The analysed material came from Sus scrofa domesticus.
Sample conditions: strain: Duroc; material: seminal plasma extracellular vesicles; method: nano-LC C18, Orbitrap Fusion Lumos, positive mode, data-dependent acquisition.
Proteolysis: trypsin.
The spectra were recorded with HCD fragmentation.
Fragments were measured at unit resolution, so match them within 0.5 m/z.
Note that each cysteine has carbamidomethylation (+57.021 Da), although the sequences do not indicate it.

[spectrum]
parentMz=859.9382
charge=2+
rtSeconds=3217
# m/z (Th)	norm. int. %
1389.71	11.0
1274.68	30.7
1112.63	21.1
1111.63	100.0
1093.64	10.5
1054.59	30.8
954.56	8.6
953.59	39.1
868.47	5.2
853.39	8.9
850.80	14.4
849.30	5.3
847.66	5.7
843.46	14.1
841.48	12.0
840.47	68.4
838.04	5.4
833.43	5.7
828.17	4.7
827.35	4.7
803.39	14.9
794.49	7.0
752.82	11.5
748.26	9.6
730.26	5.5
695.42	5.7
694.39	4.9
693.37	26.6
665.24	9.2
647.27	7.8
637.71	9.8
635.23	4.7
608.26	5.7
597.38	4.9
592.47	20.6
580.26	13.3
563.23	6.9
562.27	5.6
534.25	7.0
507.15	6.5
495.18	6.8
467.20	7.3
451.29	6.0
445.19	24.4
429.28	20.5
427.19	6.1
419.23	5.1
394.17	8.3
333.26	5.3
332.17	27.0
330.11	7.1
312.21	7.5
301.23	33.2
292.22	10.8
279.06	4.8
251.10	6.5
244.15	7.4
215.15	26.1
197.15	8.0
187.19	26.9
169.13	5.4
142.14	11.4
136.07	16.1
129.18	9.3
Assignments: y1-18 at 129.18 | immonium Y at 136.07 | a2 at 187.19 | b2-18 at 197.15 | b2 at 215.15 | y2 at 244.15 | y3 at 301.23 | b3-18 at 312.21 | b3 at 330.11 | b4-18 at 427.19 | y4 at 429.28 | b4 at 445.19 | a5 at 580.26 | y5 at 592.47 | b5 at 608.26 | y11^2+ at 637.71 | b6-18 at 647.27 | b6 at 665.24 | y6 at 693.37 | y6 isotope at 694.39 | y12^2+ at 695.42 | b7-18 at 748.26 | y13^2+ at 752.82 | y14-18^2+ at 794.49 | y14^2+ at 803.39 | y7 at 840.47 | y7 isotope at 841.48 | precursor-18^2+ at 850.80 | y8 at 953.59 | y8 isotope at 954.56 | y9 at 1054.59 | y10-18 at 1093.64 | y10 at 1111.63 | y10 isotope at 1112.63 | y11 at 1274.68 | y12 at 1389.71
Rank 1: LTDDYGTIFTYKGPK
Match confidence: high
PTMs: none; Monoisotopic mass: 1717.8563 Da; Precursor error: +3.2 ppm; Explained intensity: 77%; Bond coverage: 13 of 14; Observed mass: 1717.862 Da; Order not shown by the fragments: P14-K15